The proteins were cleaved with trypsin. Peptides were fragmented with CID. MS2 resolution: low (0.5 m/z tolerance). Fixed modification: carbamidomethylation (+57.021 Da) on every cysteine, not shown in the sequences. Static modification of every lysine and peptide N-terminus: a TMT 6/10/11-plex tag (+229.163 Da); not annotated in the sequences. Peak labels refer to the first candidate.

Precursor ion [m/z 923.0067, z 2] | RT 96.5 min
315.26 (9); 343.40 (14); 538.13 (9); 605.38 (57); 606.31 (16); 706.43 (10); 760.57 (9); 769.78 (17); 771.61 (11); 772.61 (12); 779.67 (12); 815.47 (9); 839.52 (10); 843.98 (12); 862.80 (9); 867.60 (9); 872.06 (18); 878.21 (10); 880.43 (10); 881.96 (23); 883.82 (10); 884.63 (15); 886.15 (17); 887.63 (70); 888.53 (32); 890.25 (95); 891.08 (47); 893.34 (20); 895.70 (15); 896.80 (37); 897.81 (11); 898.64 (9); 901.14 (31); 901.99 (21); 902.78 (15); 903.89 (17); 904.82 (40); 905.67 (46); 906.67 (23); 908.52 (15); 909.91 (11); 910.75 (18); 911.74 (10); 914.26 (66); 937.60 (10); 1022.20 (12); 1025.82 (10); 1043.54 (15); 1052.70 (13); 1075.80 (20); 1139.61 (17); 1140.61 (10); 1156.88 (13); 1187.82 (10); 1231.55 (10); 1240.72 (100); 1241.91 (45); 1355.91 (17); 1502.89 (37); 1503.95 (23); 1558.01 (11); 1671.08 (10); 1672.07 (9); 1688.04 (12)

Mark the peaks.
y6 771.61 | y7 +H 908.52 | y9 +SG 1052.70 | y10 +S 1139.61 | y11 +T 1240.72 | y12 +D 1355.91 | y13 +F 1502.89 | b1 +I 343.40 | b3 +FD 605.38 | b4 +T 706.43 | b6 +SS 880.43 | b7 +G 937.60 | b9 +HL 1187.82 | b12 +IQE 1558.01 | b12^2 779.67 | b13 +L 1671.08 | a1 315.26 | precursor-H2O^2 914.26 | b3 isotope 606.31 | y10 isotope 1140.61 | y11 isotope 1241.91 | y13 isotope 1503.95 | b13 isotope 1672.07

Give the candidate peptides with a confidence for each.
IFDTSSGHLIQELR (confident)

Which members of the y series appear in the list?
y6, y7, y9, y10, y11, y12 and y13.

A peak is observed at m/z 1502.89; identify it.
m/z 1502.89 is labelled y13, which refers to the last 13 residues (FDTSSGHLIQELR), charge 1+.

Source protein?
WD repeat domain phosphoinositide-interacting protein 3 (WDR45B, Q5MNZ6), residues 212 to 225.